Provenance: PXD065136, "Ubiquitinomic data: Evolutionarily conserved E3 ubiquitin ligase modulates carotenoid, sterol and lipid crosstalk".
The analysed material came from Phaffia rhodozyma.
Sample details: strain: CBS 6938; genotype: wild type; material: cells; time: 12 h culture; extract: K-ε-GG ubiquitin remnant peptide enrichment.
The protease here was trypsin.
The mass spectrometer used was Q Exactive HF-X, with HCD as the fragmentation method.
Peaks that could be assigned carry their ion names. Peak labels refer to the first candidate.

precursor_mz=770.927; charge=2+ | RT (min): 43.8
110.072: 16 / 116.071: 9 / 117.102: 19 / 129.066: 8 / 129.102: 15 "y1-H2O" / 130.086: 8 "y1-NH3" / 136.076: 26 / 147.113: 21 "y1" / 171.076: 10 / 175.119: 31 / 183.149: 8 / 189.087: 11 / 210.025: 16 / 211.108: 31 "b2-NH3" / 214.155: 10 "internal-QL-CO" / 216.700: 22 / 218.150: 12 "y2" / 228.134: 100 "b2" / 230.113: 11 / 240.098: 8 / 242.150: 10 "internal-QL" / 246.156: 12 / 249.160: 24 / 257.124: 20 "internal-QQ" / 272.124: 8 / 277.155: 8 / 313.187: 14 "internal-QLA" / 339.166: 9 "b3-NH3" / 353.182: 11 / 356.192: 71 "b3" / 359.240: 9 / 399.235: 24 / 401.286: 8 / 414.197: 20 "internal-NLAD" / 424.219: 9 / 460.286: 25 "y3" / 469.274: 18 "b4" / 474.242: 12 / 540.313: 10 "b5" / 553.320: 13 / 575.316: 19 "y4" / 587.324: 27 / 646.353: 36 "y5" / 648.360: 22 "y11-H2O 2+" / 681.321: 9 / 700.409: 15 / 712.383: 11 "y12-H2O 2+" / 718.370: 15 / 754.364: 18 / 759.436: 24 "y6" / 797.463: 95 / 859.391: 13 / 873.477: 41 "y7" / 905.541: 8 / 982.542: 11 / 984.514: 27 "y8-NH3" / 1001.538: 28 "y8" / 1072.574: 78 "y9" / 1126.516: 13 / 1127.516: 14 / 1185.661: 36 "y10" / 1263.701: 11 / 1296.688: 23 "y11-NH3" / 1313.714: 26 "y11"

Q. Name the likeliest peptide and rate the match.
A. VQQLAQNLADK(+114.04)AK
Certainty: high, 99%

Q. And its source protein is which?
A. Eukaryotic translation initiation factor 3 subunit C (NIP1, A0A0F7SM04), residues 818 to 830.

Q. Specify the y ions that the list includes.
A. y1, y2, y3, y4, y5, y6, y7, y8, y9, y10 and y11.

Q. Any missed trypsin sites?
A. No site was missed.

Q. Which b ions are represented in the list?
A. b2, b3, b4 and b5.